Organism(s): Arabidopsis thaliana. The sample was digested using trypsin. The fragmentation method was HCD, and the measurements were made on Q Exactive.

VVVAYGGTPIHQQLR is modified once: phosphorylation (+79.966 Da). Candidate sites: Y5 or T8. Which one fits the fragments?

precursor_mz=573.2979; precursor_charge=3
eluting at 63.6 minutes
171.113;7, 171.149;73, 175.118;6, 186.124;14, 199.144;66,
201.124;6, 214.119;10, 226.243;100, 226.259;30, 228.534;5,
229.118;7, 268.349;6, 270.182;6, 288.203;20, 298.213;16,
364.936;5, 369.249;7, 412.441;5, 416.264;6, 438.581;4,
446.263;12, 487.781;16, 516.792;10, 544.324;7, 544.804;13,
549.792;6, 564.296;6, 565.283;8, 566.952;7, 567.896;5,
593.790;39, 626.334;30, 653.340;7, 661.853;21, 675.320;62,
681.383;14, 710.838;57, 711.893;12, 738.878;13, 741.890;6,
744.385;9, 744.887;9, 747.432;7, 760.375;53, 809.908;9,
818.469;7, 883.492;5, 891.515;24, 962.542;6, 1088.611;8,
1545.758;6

y_9++ at 565.283 and y_10++ at 593.790 can be matched with the modification on T8, but not with it on Y5. The modification resides on T8; written in full, VVVAYGGT[Phospho]PIHQQLR.

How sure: almost certain
Peak annotations: 171.113 [int VA], 171.149 [a_2], 175.118 [y_1], 199.144 [b_2], 270.182 [int VVA], 288.203 [y_2], 298.213 [b_3], 369.249 [b_4], 416.264 [y_3], 446.263 [y_7++], 487.781 [y_8-H3PO4++], 544.324 [y_4], 544.804 [y_10-H3PO4++], 565.283 [y_9++], 593.790 [y_10++], 626.334 [y_11-H3PO4++], 661.853 [y_12-H3PO4++], 675.320 [y_11++], 681.383 [y_5], 710.838 [y_12++], 760.375 [y_13++], 809.908 [y_14++], 891.515 [y_7]